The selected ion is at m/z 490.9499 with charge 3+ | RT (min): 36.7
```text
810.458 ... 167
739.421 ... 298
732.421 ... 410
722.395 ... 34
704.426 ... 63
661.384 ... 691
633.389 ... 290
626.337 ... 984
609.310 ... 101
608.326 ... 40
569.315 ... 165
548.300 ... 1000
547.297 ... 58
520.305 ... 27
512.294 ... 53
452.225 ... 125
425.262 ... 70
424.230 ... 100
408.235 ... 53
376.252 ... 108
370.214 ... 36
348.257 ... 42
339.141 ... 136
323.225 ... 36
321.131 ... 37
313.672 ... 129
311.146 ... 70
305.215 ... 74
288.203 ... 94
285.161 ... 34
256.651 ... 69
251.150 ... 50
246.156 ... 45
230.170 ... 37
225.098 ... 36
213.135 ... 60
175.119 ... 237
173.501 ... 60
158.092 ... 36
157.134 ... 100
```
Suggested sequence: (+304.21)-ADGLALGGSHLR [99%]
Chemical formula: C57[13C]7H108N18[15N]2O19 | Error: +0.2 ppm | Share of listed intensity explained: 89% | Cleavages seen: 10 of 11 | Residues whose order the peaks leave open: D2-G3
Peaks accounted for:
```text
810.458 ... 167 (y8)
739.421 ... 298 (y7)
732.421 ... 410 (b5)
722.395 ... 34 (y7-NH3)
704.426 ... 63 (a5)
661.384 ... 691 (b4)
633.389 ... 290 (a4)
626.337 ... 984 (y6)
609.310 ... 101 (y6-NH3)
608.326 ... 40 (y6-H2O)
569.315 ... 165 (y5)
548.300 ... 1000 (b3)
547.297 ... 58 (none)
520.305 ... 27 (a3)
512.294 ... 53 (y4)
452.225 ... 125 (none)
425.262 ... 70 (y3)
424.230 ... 100 (none)
408.235 ... 53 (y3-NH3)
376.252 ... 108 (b1)
370.214 ... 36 (y7++)
348.257 ... 42 (a1)
339.141 ... 136 (int GGSH)
323.225 ... 36 (none)
321.131 ... 37 (none)
313.672 ... 129 (y6++)
311.146 ... 70 (none)
305.215 ... 74 (tag ion)
288.203 ... 94 (y2)
285.161 ... 34 (y5++)
256.651 ... 69 (y4++)
251.150 ... 50 (int HL)
246.156 ... 45 (none)
230.170 ... 37 (none)
225.098 ... 36 (int SH)
213.135 ... 60 (y3++)
175.119 ... 237 (y1)
173.501 ... 60 (none)
158.092 ... 36 (y1-NH3)
157.134 ... 100 (none)
```

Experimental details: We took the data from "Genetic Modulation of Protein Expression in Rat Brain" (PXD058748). Sample species: Rattus norvegicus. Sample details: material: whole brain. Digestion: trypsin. Instrument used: Orbitrap Fusion. Fragmentation used: HCD.